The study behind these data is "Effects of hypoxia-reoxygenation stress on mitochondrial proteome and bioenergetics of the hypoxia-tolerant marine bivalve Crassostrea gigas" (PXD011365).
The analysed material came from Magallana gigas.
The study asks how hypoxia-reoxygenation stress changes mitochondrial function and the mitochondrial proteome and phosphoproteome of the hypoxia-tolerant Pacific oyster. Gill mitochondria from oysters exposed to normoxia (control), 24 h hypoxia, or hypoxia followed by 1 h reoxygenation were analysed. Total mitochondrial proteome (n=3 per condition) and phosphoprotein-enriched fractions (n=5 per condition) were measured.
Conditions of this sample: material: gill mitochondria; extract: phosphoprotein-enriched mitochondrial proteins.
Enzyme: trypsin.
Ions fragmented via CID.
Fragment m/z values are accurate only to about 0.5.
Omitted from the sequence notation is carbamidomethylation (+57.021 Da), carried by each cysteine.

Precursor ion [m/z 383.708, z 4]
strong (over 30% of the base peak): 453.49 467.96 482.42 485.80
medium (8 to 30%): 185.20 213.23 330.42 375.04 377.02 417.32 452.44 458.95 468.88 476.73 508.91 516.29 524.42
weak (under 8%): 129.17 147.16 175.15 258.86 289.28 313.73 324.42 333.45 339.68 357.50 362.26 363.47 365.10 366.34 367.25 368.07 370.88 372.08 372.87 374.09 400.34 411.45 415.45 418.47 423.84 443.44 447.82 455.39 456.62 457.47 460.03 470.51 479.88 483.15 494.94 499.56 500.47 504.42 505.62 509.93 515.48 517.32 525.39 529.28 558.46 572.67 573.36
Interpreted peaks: 417.32 y3+, 418.47 y3+ isotope, 452.44 b9++, 453.49 y12+++ or b13+++, 482.42 y13+++, 508.91 b10++, 516.29 y4+, 517.32 y4+ isotope
Putative peptide: SSNVHAIHGIVQNR
How sure: almost certain
Alternatives: none found
Modifications: none | Formula: C64H106N24O20 | Cleavages seen: 4 of 13 | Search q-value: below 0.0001 | Measured neutral mass: 1530.803 Da | Order taken from the database: S2-G9, Q12-R14